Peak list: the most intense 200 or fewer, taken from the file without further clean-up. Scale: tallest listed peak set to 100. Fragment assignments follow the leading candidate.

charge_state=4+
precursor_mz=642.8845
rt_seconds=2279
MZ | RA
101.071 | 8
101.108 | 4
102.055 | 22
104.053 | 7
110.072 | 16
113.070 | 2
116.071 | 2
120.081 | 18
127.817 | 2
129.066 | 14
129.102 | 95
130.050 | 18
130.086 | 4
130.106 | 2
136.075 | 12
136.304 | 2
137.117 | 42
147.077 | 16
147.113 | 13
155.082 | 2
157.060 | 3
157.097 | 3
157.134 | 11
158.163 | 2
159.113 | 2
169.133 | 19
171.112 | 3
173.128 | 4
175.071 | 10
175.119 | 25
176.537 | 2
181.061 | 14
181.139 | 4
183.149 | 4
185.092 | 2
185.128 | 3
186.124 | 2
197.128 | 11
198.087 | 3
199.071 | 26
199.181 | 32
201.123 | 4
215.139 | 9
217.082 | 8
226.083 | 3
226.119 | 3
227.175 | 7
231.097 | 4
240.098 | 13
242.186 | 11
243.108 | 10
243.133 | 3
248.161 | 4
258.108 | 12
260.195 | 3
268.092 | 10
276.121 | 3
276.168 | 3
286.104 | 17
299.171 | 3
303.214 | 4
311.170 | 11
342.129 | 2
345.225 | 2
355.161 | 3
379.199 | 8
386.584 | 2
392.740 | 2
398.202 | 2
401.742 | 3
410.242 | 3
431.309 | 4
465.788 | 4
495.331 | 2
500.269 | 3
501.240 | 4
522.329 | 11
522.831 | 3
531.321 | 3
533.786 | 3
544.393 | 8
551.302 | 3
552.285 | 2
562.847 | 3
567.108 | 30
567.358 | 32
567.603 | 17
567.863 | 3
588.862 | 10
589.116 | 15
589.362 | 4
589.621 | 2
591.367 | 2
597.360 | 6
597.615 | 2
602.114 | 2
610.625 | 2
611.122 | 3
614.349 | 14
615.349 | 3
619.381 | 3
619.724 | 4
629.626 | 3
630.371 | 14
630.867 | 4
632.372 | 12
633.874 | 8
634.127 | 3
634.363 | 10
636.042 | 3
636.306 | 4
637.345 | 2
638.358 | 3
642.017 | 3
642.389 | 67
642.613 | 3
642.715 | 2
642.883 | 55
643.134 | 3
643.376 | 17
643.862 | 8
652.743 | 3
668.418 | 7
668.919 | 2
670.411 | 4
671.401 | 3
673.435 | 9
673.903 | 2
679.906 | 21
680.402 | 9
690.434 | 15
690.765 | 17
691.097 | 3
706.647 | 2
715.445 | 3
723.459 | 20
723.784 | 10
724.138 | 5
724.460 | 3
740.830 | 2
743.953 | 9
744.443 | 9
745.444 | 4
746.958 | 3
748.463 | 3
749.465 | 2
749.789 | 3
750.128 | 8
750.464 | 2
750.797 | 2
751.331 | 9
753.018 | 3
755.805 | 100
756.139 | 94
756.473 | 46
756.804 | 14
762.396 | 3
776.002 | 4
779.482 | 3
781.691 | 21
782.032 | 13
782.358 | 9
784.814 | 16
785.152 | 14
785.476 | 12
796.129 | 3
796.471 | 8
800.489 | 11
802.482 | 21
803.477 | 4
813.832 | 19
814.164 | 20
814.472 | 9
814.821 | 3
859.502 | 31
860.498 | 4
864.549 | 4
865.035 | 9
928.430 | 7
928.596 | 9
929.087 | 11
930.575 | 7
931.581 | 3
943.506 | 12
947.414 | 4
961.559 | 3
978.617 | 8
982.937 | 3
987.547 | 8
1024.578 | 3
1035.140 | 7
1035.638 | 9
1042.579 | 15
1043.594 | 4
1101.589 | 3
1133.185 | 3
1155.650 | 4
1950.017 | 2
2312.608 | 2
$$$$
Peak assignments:
- 175.119: y1
- 303.214: y2
- 431.309: y3
- 544.393: y4
- 673.435: y5
- 802.482: y6
- 401.742: y6^2
- 930.575: y7
- 465.788: y7^2
- 522.329: y8^2
- 630.371: y10^2
- 679.906: y11^2
- 743.953: y12^2
- 800.489: y13^2
- 864.549: y14^2
- 928.596: y15^2
- 1035.140: y17^2
- 690.434: y17^3
- 723.459: y18^3
- 755.805: y19^3
- 567.108: y19^4
- 784.814: y20^3
- 588.862: y20^4
- 813.832: y21^3
- 610.625: y21^4
- 130.050: b1
- 217.082: b2
- 392.740: y6-H2O^2
- 199.071: b2-H2O
- 286.104: b3-H2O
- 102.055: a1
- 276.121: a3
- 642.883: precursor^4
- 311.170: internal-PVN
- 398.202: internal-SPVN
- 410.242: internal-PVNV
- 500.269: internal-ELKE
- 101.108: K immonium
- 522.831: y8^2+i
- 567.358: y19^4+i
- 589.116: y20^4+i
- 589.362: y20^4+2i
- 630.867: y10^2+i
- 643.134: precursor^4+i
- 680.402: y11^2+i
- 690.765: y17^3+i
- 691.097: y17^3+2i
- 756.139: y19^3+i
- 756.473: y19^3+2i
- 756.804: y19^3+3i
- 785.152: y20^3+i
- 814.164: y21^3+i
- 931.581: y7+i
- 1035.638: y17^2+i
Likeliest peptide: [Acetyl]-SSSPVNVKKLKVSELKEELKKR (almost certain, 99%)
Modifications: acetylation on the N-terminus; Share of listed intensity explained: 44%; Bonds covered: 19 of 21; Source protein: Heterogeneous nuclear ribonucleoprotein U (HNRNPU, Q00839); Protein's organism: Homo sapiens; Residues whose order the peaks leave open: N6-V7, S13-E14

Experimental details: The sample was taken from Homo sapiens. Conditions of this sample: strain: MCF-7; material: cell lysate; method: SILAC, Q Exactive; silac pair: MCF-7 vs MCF-7 control. The protein sample was treated with trypsin for digestion. The technique used to fragment the peptides was HCD.